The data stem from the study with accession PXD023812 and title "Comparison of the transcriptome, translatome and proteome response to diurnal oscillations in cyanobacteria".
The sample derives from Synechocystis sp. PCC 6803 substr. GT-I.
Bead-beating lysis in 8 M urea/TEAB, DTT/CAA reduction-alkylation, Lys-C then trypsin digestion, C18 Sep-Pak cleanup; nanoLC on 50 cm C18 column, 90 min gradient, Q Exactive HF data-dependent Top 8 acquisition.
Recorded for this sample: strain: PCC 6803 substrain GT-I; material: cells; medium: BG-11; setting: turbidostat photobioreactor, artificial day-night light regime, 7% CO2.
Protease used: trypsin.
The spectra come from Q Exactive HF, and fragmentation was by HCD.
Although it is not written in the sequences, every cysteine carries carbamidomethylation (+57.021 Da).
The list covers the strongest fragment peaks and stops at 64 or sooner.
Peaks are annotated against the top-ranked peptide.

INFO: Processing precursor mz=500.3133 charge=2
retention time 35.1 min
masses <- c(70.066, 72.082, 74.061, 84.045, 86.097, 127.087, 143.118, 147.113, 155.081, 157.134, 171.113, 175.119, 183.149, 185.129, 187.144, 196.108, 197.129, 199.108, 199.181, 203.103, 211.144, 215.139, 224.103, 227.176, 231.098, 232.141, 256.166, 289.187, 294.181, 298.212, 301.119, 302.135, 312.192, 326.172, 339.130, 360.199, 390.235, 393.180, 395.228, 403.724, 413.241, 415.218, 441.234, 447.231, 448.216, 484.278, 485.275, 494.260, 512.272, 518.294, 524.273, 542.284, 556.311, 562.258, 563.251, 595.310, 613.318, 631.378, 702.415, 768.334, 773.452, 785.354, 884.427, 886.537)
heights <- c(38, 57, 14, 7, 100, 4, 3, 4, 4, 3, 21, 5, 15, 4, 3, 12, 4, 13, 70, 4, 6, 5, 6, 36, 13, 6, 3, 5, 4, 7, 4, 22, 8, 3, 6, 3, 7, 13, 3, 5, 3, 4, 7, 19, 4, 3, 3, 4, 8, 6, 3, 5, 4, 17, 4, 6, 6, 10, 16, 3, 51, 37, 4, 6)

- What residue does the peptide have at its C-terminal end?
  K, lysine.

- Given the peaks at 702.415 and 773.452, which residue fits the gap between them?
  Gap of 71.037 observed, consistent with residue mass 71.037 for alanine (A).

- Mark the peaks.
  74.06: imm(T)
84.05: imm(Q-NH3)
86.10: imm(L/I)
147.11: y1
157.13: internal-LA-CO
185.13: internal-LA
199.18: a2
227.18: b2
256.17: internal-LAA
289.19: y3
298.21: b3
390.24: y4
518.29: y5
631.38: y6
702.42: y7
773.45: y8
886.54: y9

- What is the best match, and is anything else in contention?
  LLAALQTAAK - 99%

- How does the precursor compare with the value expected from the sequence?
  Error in ppm: -0.4 (calculated m/z 500.3135).